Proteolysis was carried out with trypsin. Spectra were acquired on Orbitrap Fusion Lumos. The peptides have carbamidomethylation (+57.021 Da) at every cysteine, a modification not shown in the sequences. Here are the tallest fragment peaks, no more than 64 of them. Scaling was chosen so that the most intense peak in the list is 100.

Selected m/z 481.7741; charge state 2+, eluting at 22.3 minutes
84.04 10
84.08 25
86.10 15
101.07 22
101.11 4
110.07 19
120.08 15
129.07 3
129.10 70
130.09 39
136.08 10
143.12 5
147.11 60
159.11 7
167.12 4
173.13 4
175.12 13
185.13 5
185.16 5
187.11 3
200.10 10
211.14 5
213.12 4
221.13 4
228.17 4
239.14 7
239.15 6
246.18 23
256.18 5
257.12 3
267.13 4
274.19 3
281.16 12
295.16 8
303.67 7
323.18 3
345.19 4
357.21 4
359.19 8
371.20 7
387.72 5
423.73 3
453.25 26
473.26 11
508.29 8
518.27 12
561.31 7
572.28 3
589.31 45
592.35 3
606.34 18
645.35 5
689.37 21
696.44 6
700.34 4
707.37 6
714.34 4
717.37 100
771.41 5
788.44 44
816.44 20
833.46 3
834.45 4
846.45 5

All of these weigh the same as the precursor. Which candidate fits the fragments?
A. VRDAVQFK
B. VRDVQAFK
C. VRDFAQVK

The answer is VRDFAQVK, option C. Ion types: b and y; matched: 6 for A, 6 for B and 12 for C.

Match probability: 99%
Fragment matches:
84.04 → imm. Q-17
84.08 → imm. K-17
101.07 → imm. Q
101.11 → imm. K
120.08 → imm. F
129.10 → y1-18
130.09 → y1-17
147.11 → y1
200.10 → internal AQ
228.17 → y2-18
239.15 → b2-17
246.18 → y2
256.18 → b2
295.16 → b5^2+
357.21 → y3-17
359.19 → b6^2+
371.20 → b3
423.73 → y7-17^2+
518.27 → b4
561.31 → a5
572.28 → b5-17
589.31 → b5
592.35 → y5
689.37 → a6
700.34 → b6-17
707.37 → y6
717.37 → b6
788.44 → a7
816.44 → b7
846.45 → y7-17